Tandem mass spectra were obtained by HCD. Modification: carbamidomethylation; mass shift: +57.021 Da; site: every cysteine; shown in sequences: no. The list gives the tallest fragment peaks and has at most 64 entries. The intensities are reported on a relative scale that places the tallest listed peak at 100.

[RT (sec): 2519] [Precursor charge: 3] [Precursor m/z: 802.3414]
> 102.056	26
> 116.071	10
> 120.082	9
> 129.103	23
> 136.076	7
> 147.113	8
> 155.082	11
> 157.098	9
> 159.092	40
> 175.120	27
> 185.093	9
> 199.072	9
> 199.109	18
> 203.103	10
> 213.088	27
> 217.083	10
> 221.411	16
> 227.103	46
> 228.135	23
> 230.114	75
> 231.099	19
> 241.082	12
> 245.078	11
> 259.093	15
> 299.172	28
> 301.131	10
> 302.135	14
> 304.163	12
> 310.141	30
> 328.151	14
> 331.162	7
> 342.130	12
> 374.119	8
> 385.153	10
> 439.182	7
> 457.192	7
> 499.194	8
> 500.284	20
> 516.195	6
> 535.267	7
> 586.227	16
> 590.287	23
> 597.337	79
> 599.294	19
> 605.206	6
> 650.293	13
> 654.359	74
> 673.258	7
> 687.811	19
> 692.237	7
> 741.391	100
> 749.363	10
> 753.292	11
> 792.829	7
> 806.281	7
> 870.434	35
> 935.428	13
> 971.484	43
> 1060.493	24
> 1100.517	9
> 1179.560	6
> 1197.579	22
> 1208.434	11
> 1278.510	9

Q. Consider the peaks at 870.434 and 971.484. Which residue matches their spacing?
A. Observed difference: 101.050. Matching residue: threonine (T). Residue mass: 101.048.

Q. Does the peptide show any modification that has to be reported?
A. Yes, the peptide is modified: deamidation on Q1.

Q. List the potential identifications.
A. Q[Deamidated]SWNSSGSEEDPETESGPPVER
Match confidence: good

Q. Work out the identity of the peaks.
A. a1 = 102.056 | internal GP = 155.082 | imm(W) = 159.092 | y1 = 175.120 | internal DP-CO = 185.093 | b2-H2O = 199.072 | internal PE-CO = 199.109 | internal ET-CO = 203.103 | internal DP = 213.088 | b2 = 217.083 | internal PE = 227.103 | internal ET = 231.099 | internal EE-H2O = 241.082 | internal ED = 245.078 | internal EE = 259.093 | y5 2+ = 299.172 | internal WN = 301.131 | y2 = 304.163 | internal PET-H2O = 310.141 | internal PET = 328.151 | internal EDP = 342.130 | internal EED = 374.119 | b3-H2O = 385.153 | internal PETE = 457.192 | b4-H2O = 499.194 | y4 = 500.284 | b5-H2O = 586.227 | y11-H2O 2+ = 590.287 | y5 = 597.337 | y11 2+ = 599.294 | y6 = 654.359 | b6-H2O = 673.258 | y7 = 741.391 | y8 = 870.434 | y9 = 971.484 | y10 = 1100.517 | y11-H2O = 1179.560 | y11 = 1197.579 | b11 = 1208.434

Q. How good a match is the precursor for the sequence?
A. The calculated m/z equals 802.3386; accordingly, the error equals +3.5 ppm.

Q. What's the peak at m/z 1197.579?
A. The annotation at m/z 1197.579 is y11, which stands for the last 11 residues (PETESGPPVER), charge 1+.

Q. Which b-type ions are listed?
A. b2 and b11.